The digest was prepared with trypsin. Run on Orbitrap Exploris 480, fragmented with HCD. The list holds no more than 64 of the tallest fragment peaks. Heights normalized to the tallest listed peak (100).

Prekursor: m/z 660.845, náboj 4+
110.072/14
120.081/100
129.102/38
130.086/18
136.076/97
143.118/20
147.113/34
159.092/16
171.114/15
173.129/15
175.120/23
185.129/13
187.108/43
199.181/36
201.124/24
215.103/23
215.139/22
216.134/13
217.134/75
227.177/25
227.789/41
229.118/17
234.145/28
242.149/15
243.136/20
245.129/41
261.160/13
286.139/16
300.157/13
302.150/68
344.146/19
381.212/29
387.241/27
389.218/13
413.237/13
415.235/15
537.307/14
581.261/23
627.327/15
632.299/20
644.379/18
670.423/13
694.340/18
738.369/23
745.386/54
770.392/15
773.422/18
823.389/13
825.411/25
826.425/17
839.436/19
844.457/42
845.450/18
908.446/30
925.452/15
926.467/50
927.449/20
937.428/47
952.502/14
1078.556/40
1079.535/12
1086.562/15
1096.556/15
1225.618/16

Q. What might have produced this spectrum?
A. QFLLAAEAIDDIPFGITSNSGVFSK
Chance of being right: 98%
Next best: none close

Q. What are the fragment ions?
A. {"120.081": "imm(F)", "129.102": "y1-H2O", "130.086": "y1-NH3", "147.113": "y1", "216.134": "y2-H2O", "234.145": "y2", "300.157": "int(AID)", "302.150": "int(PFG)", "344.146": "int(IDD)", "381.212": "y3", "389.218": "b3", "415.235": "int(IPFG)", "537.307": "y5", "644.379": "b6", "738.369": "y7", "773.422": "b7", "825.411": "y8", "844.457": "b8", "908.446": "y9-H2O", "926.467": "y9", "1078.556": "y11-H2O", "1079.535": "y11-NH3", "1096.556": "y11", "1225.618": "y12-H2O"}